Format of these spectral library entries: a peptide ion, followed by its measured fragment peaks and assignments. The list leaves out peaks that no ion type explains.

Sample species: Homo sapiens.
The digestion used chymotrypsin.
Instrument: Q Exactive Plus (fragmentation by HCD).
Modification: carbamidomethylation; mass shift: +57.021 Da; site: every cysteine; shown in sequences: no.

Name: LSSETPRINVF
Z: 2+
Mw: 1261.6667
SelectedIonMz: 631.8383
mz: [120.081,166.086,173.128,183.112,201.123,265.154,270.144,327.202,745.434,846.480,975.522,998.523,1045.534,1062.556,1149.588]
intensity: [0.51,0.45,0.52,0.21,0.45,0.10,0.18,0.13,1.00,0.47,0.25,0.26,0.18,0.88,0.53]
assignment: ["imm(F)","y1","a2","b2-H2O","b2","y2","b3-H2O","internal-INV","y6","y7","y8","b9","y9-NH3","y9","y10"]
Estimated confidence: 99%

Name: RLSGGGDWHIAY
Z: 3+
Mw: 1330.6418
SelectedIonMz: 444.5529
mz: [110.071,136.075,159.091,182.081,253.118,357.225,414.245,437.229,439.171,471.263,474.726,483.730,500.293,508.266,528.289,540.271,575.791,643.315,829.393]
intensity: [0.67,1.00,0.17,0.70,0.08,0.07,0.16,0.09,0.07,0.20,0.06,0.71,0.06,0.05,0.18,0.14,0.05,0.35,0.38]
assignment: ["imm(H)","imm(Y)","imm(W)","y1","y2","b3","b4","internal-WHI","internal-DWH","b5","b9-H2O++","b9++","a6","internal-WHIA","b6","b10++","b11++","b7","b8"]
Estimated confidence: 99%

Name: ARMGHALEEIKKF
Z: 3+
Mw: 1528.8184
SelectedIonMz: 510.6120
mz: [102.055,110.071,120.081,166.086,242.185,257.197,259.093,277.136,294.181,312.655,369.198,372.174,422.276,433.717,498.238,504.613,504.941,525.270,553.266,596.311,624.301,793.446,995.469,1108.550]
intensity: [0.15,1.00,0.96,0.48,0.14,0.18,0.10,0.81,0.28,0.79,0.22,0.12,0.11,0.29,0.53,0.10,0.11,0.09,0.40,0.11,0.23,0.18,0.19,0.14]
assignment: ["imm(E)","imm(H)","imm(F)","y1","internal-IK","internal-KK","internal-EE","b5++","y2","b6++","b7++","internal-LEE","y3","b8++","b9++","precursor-H2O+++","precursor-NH3+++","a5","b5","a6","b6","y6","b9","b10"]
Estimated confidence: 99%

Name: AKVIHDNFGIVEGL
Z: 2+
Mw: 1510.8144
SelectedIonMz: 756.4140
mz: [102.055,110.071,120.081,132.102,169.060,171.112,183.112,187.071,189.123,200.139,201.123,229.118,286.139,300.155,318.166,399.225,417.238,491.758,548.300,549.350,597.833,662.359,664.380,925.490,965.483,982.509,1067.598,1078.570,1095.591,1194.661]
intensity: [0.25,0.15,0.35,0.55,0.11,0.10,0.10,0.09,0.35,0.10,0.71,0.74,0.20,0.36,0.20,0.10,0.10,0.51,0.74,0.17,0.24,0.14,0.10,0.17,0.09,0.48,0.18,0.14,1.00,0.49]
assignment: ["imm(E)","imm(H)","imm(F)","y1","internal-EG-H2O","y2-H2O","b2-NH3","internal-EG","y2","b2","internal-VE-CO","internal-VE","internal-VEG","y3-H2O","y3","y4-H2O","y4","b9++","b10++","b5","b11++","b12++","b6","b8","b9-NH3","b9","a10","b10-NH3","b10","b11"]
Estimated confidence: 98%

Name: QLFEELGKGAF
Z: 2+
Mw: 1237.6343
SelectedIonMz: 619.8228
mz: [101.071,102.055,120.081,129.065,166.086,186.123,214.154,224.139,225.121,237.122,242.149,249.122,259.091,277.118,299.206,314.182,356.228,371.206,372.191,388.150,389.217,406.160,422.238,479.260,492.759,500.249,501.233,519.246,528.276,537.282,592.345,610.818,629.292,630.280,703.379,721.386,742.371,799.395,832.419,850.430,927.482,979.479,985.503,997.497]
intensity: [0.09,0.04,1.00,0.10,0.36,0.25,0.62,0.22,0.07,0.06,0.25,0.08,0.11,0.27,0.06,0.08,0.03,0.06,0.15,0.03,0.08,0.19,0.13,0.38,0.07,0.07,0.06,0.04,0.09,0.03,0.22,0.29,0.08,0.06,0.08,0.19,0.08,0.07,0.18,0.14,0.05,0.03,0.06,0.26]
assignment: ["a1","imm(E)","imm(F)","internal-GA","y1","internal-GK","a2","b2-H2O","b2-NH3","y2","b2","internal-FE-CO","internal-EE","internal-FE","internal-LGK","internal-GKGA","internal-LGKG","b3-H2O","b3-NH3","internal-FEE-H2O","b3","internal-FEE","y4","y5","b9-H2O++","b4-H2O","b4-NH3","internal-LFEE","b10-H2O++","b10++","y6","precursor-H2O++","b5-H2O","b5-NH3","y7-H2O","y7","b6-H2O","b7-H2O","y8-H2O","y8","b8-H2O","y9-H2O","b9-NH3","y9"]
Estimated confidence: 99%

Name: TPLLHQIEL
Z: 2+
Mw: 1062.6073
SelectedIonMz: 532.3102
mz: [101.071,102.055,110.071,132.102,171.112,183.149,199.107,211.144,242.149,243.133,251.150,261.143,266.125,312.191,345.700,364.235,379.205,402.241,461.285,466.763,472.779,481.786,484.275,492.292,508.248,534.338,544.322,562.333,589.345,621.334,639.347,672.386,690.392,702.428,734.417,752.425,803.476,865.513,932.516,962.561]
intensity: [0.16,0.23,0.21,0.48,0.35,0.11,0.25,0.07,0.05,1.00,0.07,0.07,0.18,0.13,0.58,0.08,0.19,0.16,0.09,0.06,0.06,0.13,0.06,0.20,0.09,0.06,0.15,0.17,0.22,0.12,0.07,0.11,0.52,0.12,0.13,0.07,0.23,0.06,0.13,0.06]
assignment: ["imm(Q)","imm(E)","imm(H)","y1","a2","internal-PL-CO","b2","internal-PL","internal-QI","y2-H2O","internal-LH","y2","internal-HQ","b3","b6++","internal-LLH","internal-LHQ","b7++","internal-PLLH","b8++","y8-H2O++","y8++","y4-H2O","internal-LLHQ","internal-HQIE","a5","b5-H2O","b5","internal-PLLHQ","y5-H2O","y5","b6-H2O","b6","internal-PLLHQI","y6-H2O","y6","b7","y7","b8","y8"]
Estimated confidence: 99%